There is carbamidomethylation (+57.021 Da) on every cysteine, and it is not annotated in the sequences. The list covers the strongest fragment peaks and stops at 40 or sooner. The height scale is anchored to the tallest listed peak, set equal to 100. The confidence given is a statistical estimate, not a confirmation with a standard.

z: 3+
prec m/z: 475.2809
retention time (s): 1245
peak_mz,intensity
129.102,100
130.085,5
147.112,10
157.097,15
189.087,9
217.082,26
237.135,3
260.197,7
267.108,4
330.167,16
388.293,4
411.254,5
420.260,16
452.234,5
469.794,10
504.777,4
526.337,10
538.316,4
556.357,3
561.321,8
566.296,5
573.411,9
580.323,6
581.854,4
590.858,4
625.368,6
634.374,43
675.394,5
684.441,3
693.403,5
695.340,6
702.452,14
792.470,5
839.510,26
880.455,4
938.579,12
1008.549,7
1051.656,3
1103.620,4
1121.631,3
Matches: {"GVSEIVHEGKKIK": "near certain"}
Modified residues: none
Elemental formula: C63H110N18O19
Calculated monoisotopic mass: 1422.8195 Da
Matched intensity: 84%
Bond coverage: 10 of 12
Species: Mus musculus
Observed mass: 1422.821 Da
Matched peaks: 129.102 a(2), 130.085 y(1)-NH3, 147.112 y(1), 157.097 b(2), 189.087 int(SE-CO), 217.082 int(SE), 237.135 int(VH), 260.197 y(2), 267.108 int(HE), 330.167 int(SEI), 388.293 y(3), 411.254 y(7)-H2O++, 420.260 y(7)++, 469.794 y(8)++, 526.337 y(9)++, 573.411 y(5), 581.854 y(10)-H2O++, 590.858 y(10)++, 625.368 y(11)-H2O++, 634.374 y(11)++, 675.394 y(12)-NH3++, 684.441 y(6)-H2O, 702.452 y(6), 839.510 y(7), 938.579 y(8), 1051.656 y(9)

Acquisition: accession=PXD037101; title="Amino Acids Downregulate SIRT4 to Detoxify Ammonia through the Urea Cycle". The sample was taken from Mus musculus. The study asks how amino acids regulate ammonia removal and shows that SIRT4 removes lysine carbamylation from ornithine transcarbamylase (OTC K307) to inactivate it. These two runs are carbamyl-lysine-enriched peptide analyses of mouse liver, used to screen for carbamylated proteins. Digestion: trypsin. Fragment spectra were generated by HCD and measured on Orbitrap Fusion Lumos.